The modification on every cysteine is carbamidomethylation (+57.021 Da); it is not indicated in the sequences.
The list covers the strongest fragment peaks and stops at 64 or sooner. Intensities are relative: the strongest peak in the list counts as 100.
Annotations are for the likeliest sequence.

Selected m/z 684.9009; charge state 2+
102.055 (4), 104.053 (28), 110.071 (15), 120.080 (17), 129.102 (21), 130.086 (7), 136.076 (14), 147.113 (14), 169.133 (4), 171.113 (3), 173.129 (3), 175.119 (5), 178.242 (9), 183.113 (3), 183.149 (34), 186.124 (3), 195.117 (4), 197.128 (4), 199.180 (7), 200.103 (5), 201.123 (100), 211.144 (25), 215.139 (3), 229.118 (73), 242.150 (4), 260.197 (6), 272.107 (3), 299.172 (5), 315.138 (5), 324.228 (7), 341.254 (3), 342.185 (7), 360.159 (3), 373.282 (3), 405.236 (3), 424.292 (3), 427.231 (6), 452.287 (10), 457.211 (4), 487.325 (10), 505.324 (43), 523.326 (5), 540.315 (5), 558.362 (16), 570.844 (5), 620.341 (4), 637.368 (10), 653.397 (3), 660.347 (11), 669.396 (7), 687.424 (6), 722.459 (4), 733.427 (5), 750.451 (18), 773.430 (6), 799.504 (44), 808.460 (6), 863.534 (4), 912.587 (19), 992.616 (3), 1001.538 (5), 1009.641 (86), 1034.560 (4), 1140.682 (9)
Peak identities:
| m/z | ion |
|---|---|
| 147.11 | y1 +K |
| 260.20 | y2 +I |
| 373.28 | y3 +L |
| 487.33 | y4 +N |
| 558.36 | y5 +A |
| 799.50 | y7 +LQ |
| 912.59 | y8 +L |
| 1009.64 | y9 +P |
| 505.32 | y9 2+ |
| 1140.68 | y10 +M |
| 570.84 | y10 2+ |
| 229.12 | b2 +DI |
| 360.16 | b3 +M |
| 457.21 | b4 +P |
| 129.10 | y1-H2O |
| 130.09 | y1-NH3 |
| 669.40 | y6-NH3 |
| 992.62 | y9-NH3 |
| 201.12 | a2 |
| 183.15 | internal-PL-CO |
| 200.10 | internal-QA |
| 211.14 | internal-PL |
| 242.15 | internal-LQ |
| 299.17 | internal-ANL |
| 324.23 | internal-PLL |
| 342.19 | internal-IMP |
| 427.23 | internal-LQAN |
| 452.29 | internal-PLLQ |
| 523.33 | internal-PLLQA |
| 637.37 | internal-PLLQAN |
| 104.05 | imm M |
Candidate sequences:
  DIMPLLQANLIK (0.99)
Modified residues: none
Elemental formula: C62H109N15O17S
Calculated monoisotopic mass: 1367.7847 Da
Mass error: +1.9 ppm
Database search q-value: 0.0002
Residues whose order the peaks leave open: D1-I2, L6-Q7
Further peaks fit a co-eluting peptide: RLFQDIIDELFVETGKK (3+, m/z 684.38): b5 660.35, b6 773.43, y7 808.46, b8 1001.54

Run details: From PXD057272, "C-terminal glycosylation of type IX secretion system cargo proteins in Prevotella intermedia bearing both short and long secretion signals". Sample species: Prevotella intermedia ATCC 25611 = DSM 20706. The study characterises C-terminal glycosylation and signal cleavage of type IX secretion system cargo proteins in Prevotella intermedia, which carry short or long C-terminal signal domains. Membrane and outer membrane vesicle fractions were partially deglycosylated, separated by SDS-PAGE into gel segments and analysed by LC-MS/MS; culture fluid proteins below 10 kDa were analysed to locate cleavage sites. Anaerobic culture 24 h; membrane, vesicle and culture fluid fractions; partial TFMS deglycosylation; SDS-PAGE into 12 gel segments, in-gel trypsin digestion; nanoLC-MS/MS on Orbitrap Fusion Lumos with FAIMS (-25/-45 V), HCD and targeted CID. The sample: strain: ATCC 25611; medium: brain-heart infusion and tryptic soy broth with hemin, vitamin K and cysteine; time: 24 h growth. Digestion protease: trypsin. MS instrument: Orbitrap Fusion Lumos.